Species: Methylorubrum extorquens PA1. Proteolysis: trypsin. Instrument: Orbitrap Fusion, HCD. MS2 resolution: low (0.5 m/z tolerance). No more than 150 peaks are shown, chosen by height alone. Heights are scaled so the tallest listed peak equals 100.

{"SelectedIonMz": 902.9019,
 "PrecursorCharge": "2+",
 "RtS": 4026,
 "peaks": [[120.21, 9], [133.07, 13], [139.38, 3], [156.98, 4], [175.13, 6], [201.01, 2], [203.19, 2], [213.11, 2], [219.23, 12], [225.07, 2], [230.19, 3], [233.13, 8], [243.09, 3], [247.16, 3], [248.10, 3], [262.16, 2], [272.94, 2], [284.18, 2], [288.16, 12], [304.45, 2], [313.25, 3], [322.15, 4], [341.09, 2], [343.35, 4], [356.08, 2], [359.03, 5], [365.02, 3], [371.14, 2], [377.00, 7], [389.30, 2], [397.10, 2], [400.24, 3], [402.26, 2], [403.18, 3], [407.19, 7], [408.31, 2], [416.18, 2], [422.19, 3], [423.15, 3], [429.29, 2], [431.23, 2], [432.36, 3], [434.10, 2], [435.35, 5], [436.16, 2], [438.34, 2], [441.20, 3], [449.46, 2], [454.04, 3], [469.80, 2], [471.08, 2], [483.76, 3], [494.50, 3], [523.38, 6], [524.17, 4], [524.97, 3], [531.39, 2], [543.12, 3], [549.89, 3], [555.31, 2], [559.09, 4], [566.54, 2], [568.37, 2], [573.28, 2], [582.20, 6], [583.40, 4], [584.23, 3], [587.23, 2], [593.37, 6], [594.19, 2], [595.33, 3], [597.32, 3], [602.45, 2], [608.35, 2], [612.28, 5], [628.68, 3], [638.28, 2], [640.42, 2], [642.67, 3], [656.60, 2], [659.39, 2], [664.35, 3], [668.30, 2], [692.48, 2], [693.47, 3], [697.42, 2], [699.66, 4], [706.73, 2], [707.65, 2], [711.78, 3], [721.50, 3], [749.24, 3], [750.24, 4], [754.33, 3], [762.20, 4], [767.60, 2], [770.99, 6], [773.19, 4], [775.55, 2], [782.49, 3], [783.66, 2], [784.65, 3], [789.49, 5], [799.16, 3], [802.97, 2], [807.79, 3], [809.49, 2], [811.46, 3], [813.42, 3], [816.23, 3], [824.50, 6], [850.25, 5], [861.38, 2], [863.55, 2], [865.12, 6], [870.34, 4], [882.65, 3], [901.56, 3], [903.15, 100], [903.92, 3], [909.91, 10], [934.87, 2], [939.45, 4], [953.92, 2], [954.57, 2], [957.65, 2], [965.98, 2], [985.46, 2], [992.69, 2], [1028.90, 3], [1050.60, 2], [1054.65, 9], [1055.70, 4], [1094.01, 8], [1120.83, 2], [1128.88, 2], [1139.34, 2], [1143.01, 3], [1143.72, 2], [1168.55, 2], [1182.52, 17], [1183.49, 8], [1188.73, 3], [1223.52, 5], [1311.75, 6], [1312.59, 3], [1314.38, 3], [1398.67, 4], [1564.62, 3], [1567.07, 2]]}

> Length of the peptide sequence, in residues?
Residue count: 15.

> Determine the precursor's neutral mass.
1803.789 Da, the result of (m/z minus 1.00728) times 2.

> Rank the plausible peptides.
FVC[Carbamidomethyl]SEGADDNQFFLR (0.99)

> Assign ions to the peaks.
* 175.13 = y(1)+
* 219.23 = a(2)+
* 247.16 = b(2)+
* 288.16 = y(2)+
* 407.19 = b(3)+
* 408.31 = b(3)+ M+1
* 435.35 = y(3)+
* 582.20 = y(4)+
* 824.50 = y(6)+
* 939.45 = y(7)+
* 1054.65 = y(8)+
* 1055.70 = y(8)+ M+1
* 1182.52 = y(10)+
* 1183.49 = y(10)+ M+1
* 1223.52 = b(11)+
* 1311.75 = y(11)+
* 1312.59 = y(11)+ M+1
* 1398.67 = y(12)+

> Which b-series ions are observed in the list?
b2, b3 and b11.

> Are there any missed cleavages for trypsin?
No.

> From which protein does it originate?
TonB-dependent receptor (BK022_10100, A0A1S1P1B2), residues 347 to 361 (not unique: other genes encoding it, 2).

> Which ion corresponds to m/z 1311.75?
The annotation at m/z 1311.75 is y(11)+, which stands for the last 11 residues (EGADDNQFFLR), charge 1+.